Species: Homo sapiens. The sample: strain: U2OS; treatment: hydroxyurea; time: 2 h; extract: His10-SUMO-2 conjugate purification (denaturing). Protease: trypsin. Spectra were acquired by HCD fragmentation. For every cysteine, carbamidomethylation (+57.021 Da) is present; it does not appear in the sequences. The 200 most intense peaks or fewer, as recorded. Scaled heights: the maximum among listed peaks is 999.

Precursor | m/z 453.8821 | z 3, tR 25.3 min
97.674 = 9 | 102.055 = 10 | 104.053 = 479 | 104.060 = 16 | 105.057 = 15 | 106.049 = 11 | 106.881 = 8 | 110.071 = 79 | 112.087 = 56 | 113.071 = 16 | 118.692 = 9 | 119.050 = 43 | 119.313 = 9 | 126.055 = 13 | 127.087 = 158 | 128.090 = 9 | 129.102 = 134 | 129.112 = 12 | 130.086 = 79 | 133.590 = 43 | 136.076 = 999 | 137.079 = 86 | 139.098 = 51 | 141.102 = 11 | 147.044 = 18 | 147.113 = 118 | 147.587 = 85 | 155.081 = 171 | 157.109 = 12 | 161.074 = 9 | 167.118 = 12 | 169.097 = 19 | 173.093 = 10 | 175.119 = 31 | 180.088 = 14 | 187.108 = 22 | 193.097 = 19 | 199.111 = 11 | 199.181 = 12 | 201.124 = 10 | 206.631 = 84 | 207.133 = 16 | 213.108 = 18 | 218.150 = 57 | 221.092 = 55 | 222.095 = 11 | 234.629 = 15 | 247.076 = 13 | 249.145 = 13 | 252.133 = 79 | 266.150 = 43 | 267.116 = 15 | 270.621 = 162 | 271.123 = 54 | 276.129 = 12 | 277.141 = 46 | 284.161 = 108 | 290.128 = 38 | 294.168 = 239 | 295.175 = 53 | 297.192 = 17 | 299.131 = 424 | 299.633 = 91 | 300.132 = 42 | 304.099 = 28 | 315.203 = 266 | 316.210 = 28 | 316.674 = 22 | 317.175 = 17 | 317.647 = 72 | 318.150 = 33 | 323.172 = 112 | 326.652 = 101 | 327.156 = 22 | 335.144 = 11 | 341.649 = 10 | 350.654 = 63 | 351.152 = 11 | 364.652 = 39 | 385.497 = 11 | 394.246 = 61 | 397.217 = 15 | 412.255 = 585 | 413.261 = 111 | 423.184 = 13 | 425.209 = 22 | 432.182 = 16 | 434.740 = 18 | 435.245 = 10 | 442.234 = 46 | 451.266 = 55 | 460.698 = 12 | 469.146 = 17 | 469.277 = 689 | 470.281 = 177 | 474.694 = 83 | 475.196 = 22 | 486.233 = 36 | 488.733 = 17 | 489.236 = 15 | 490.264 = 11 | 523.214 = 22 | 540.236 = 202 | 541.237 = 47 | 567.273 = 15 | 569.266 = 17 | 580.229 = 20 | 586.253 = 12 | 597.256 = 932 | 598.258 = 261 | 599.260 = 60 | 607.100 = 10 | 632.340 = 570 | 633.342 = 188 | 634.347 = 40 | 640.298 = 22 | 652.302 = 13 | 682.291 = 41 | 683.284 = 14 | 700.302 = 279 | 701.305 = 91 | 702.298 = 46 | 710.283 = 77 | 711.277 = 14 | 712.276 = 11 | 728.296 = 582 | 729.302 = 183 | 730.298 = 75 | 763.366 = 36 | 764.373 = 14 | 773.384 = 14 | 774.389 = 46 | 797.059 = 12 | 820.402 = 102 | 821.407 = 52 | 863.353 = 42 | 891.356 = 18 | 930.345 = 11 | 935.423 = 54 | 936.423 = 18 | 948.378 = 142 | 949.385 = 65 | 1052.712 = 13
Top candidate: RHMDGMYGPPAK
Estimated confidence: very strong
Formula: C58H90N18O16S2
Explained intensity: 86%
Cleavages seen: 10 of 11
Protein match: AT-rich interactive domain-containing protein 1B (ARID1B, Q8NFD5)
Protein's organism: Homo sapiens
Observed mass: 1358.624 Da
Matched peaks: Imm-M = 104.053, Imm-M M+1 = 105.057, Imm-H = 110.071, Imm-R-NH3 = 112.087, internal GP-CO = 127.087, internal GP-CO M+1 = 128.090, y1-H2O = 129.102, a1 = 129.112, y1-NH3 = 130.086, Imm-Y = 136.076, Imm-Y M+1 = 137.079, internal PA-CO = 141.102, y1 = 147.113, b2++ = 147.587, internal GP = 155.081, internal PA = 169.097, internal YG-CO = 193.097, y2-NH3 = 201.124, y4++ = 206.631, y4++ M+1 = 207.133, b3++ = 213.108, y2 = 218.150, internal YG = 221.092, internal YG M+1 = 222.095, internal MD = 247.076, internal GPP = 252.133, internal PPA = 266.150, b4++ = 270.621, b4++ M+1 = 271.123, b2-NH3 = 277.141, b5-H2O++ = 290.128, b2 = 294.168, y3-H2O = 297.192, b5++ = 299.131, b5++ M+1 = 299.633, b5++ M+2 = 300.132, y3 = 315.203, y6++ = 316.674, y6++ M+1 = 317.175, internal GPPA = 323.172, b6++ = 364.652, y4-H2O = 394.246, a3 = 397.217, y4 = 412.255, y4 M+1 = 413.261, b3 = 425.209, y5 = 469.277, y5 M+1 = 470.281, b8++ = 474.694, b8++ M+1 = 475.196, b4 = 540.236, b4 M+1 = 541.237, b5-NH3 = 580.229, b5 = 597.256, b5 M+1 = 598.258, b5 M+2 = 599.260, y6 = 632.340, y6 M+1 = 633.342, y6 M+2 = 634.347, a6 = 700.302, a6 M+1 = 701.305, b6-H2O = 710.283, b6-NH3 = 711.277, b6-NH3 M+1 = 712.276, b6 = 728.296, b6 M+1 = 729.302, y8 = 820.402, y8 M+1 = 821.407, b7 = 891.356, y9 = 935.423, y9 M+1 = 936.423, b8 = 948.378, b8 M+1 = 949.385